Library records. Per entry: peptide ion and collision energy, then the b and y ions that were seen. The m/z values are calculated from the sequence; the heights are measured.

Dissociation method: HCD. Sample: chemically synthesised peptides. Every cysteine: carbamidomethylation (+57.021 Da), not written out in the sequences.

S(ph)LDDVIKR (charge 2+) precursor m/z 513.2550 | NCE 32
* 858.5043; 8 "y7"
* 745.4203; 100 "y6"
* 630.3933; 88 "y5"
* 515.3664; 38 "y4"
* 429.7558; 12 "y7^2"
* 416.2980; 47 "y3"
* 373.2138; 26 "y6^2"
* 315.7003; 15 "y5^2"
* 303.2139; 19 "y2"
* 281.0897; 4 "b2"
* 258.1868; 3 "y4^2"
* 175.1190; 42 "y1"

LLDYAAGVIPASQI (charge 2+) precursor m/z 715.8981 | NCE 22
* 1299.6943; 2 "b13"
* 1171.6357; 3 "b12"
* 1084.6038; 5 "b11"
* 926.5306; 2 "y10"
* 916.5139; 45 "b9"
* 855.4935; 5 "y9"
* 803.4298; 48 "b8"
* 784.4564; 6 "y8"
* 704.3614; 6 "b7"
* 647.3399; 10 "b6"
* 628.3665; 42 "y6"
* 576.3028; 6 "b5"
* 515.2824; 100 "y5"
* 505.2657; 2 "b4"
* 347.1925; 7 "y3"
* 342.2024; 4 "b3"
* 260.1605; 7 "y2"
* 227.1754; 2 "b2"
* 132.1019; 3 "y1"

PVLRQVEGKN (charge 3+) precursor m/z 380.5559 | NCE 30
* 879.5047; 16 "b8"
* 822.4832; 24 "b7"
* 693.4406; 11 "b6"
* 594.3722; 15 "b5"
* 521.8038; 82 "y9^2"
* 472.2696; 85 "y8^2"
* 466.3136; 13 "b4"
* 447.2198; 12 "y4"
* 440.2560; 12 "b8^2"
* 411.7452; 7 "b7^2"
* 347.2239; 8 "b6^2"
* 318.1772; 20 "y3"
* 297.6897; 27 "b5^2"
* 261.1557; 14 "y2"
* 233.6604; 9 "b4^2"
* 197.1284; 37 "b2"
* 133.0608; 100 "y1"
* 131.0815; 4 "y2^2"

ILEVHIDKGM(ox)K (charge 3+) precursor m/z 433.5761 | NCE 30
* 943.5030; 4 "y8"
* 844.4346; 19 "y7"
* 707.3756; 35 "y6"
* 594.2916; 35 "y5"
* 593.3184; 100 "y10^2"
* 592.3453; 9 "b5"
* 536.7764; 54 "y9^2"
* 479.2646; 29 "y4"
* 472.2551; 37 "y8^2"
* 422.7209; 60 "y7^2"
* 351.1697; 9 "y3"
* 294.1482; 3 "y2"
* 240.1360; 2 "y4^2"
* 227.1754; 14 "b2"
* 147.1128; 13 "y1"

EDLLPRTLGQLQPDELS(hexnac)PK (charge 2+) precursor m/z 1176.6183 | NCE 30
* 1818.9596; 12 "b16"
* 1705.8755; 10 "b15"
* 1576.8330; 24 "b14"
* 1364.7533; 78 "b12"
* 1236.6947; 18 "b11"
* 1123.6106; 10 "b10"
* 1054.5835; 4 "y17^2"
* 988.4833; 3 "y7"
* 938.5306; 8 "b8"
* 853.4414; 9 "b15^2"
* 776.4036; 4 "y5"
* 471.2449; 4 "b4"
* 358.1609; 18 "b3"
* 245.0768; 3 "b2"
* 244.1656; 100 "y2"
* 147.1128; 9 "y1"

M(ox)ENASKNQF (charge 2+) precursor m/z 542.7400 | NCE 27
* 919.3938; 24 "b8"
* 808.3948; 100 "y7"
* 791.3352; 32 "b7"
* 694.3519; 59 "y6"
* 677.2923; 32 "b6"
* 623.3148; 77 "y5"
* 462.1653; 38 "b4"
* 460.2005; 58 "b8^2"
* 396.1713; 27 "b7^2"
* 294.1448; 30 "y2"
* 277.0853; 52 "b2"
* 166.0863; 31 "y1"

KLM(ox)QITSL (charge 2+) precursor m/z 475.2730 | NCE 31
* 818.4440; 18 "b7"
* 731.4120; 15 "b6"
* 630.3643; 39 "b5"
* 517.2803; 40 "b4"
* 366.2097; 18 "b6^2"
* 320.1816; 8 "y3"
* 259.1438; 3 "b4^2"
* 219.1339; 100 "y2"
* 132.1019; 78 "y1"

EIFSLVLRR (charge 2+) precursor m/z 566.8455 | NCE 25
* 958.5720; 52 "b8"
* 890.5571; 12 "y7"
* 743.4886; 12 "y6"
* 689.3868; 6 "b6"
* 656.4566; 6 "y5"
* 590.3184; 4 "b5"
* 543.3726; 13 "y4"
* 502.3242; 94 "y8^2"
* 477.2344; 6 "b4"
* 445.7822; 38 "y7^2"
* 444.3041; 10 "y3"
* 390.2024; 8 "b3"
* 372.2480; 8 "y6^2"
* 331.2201; 8 "y2"
* 328.7319; 4 "y5^2"
* 243.1339; 38 "b2"
* 175.1190; 100 "y1"

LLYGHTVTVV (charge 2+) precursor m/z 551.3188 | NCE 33
* 988.5462; 5 "y9"
* 984.5513; 15 "b9"
* 885.4828; 79 "b8"
* 875.4622; 30 "y8"
* 784.4352; 44 "b7"
* 712.3988; 11 "y7"
* 685.3668; 44 "b6"
* 655.3774; 7 "y6"
* 584.3191; 30 "b5"
* 443.2451; 7 "b8^2"
* 392.7213; 2 "b7^2"
* 343.1870; 3 "b6^2"
* 318.2024; 2 "y3"
* 227.1754; 59 "b2"
* 217.1547; 48 "y2"
* 118.0863; 100 "y1"

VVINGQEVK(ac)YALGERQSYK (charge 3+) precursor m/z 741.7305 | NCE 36
* 1612.8330; 6 "y13"
* 1483.7904; 24 "y12"
* 1384.7219; 67 "y11"
* 1214.6165; 91 "y10"
* 1051.5531; 75 "y9"
* 1013.0236; 14 "y17^2"
* 980.5160; 47 "y8"
* 956.4816; 34 "y16^2"
* 899.4601; 16 "y15^2"
* 867.4319; 73 "y7"
* 806.9201; 21 "y13^2"
* 742.3988; 27 "y12^2"
* 692.8646; 24 "y11^2"
* 681.3679; 21 "y5"
* 526.2802; 5 "y9^2"
* 397.2082; 7 "y3"
* 310.1761; 7 "y2"
* 199.1441; 100 "b2"
* 147.1128; 31 "y1"

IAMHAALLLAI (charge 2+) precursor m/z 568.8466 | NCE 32
* 1005.5914; 6 "b10"
* 934.5543; 23 "b9"
* 821.4702; 100 "b8"
* 708.3862; 84 "b7"
* 595.3021; 34 "b6"
* 524.2650; 17 "b5"
* 453.2278; 3 "b4"
* 411.2387; 6 "b8^2"
* 354.6967; 6 "b7^2"
* 203.1390; 37 "y2"
* 185.1284; 10 "b2"
* 132.1019; 37 "y1"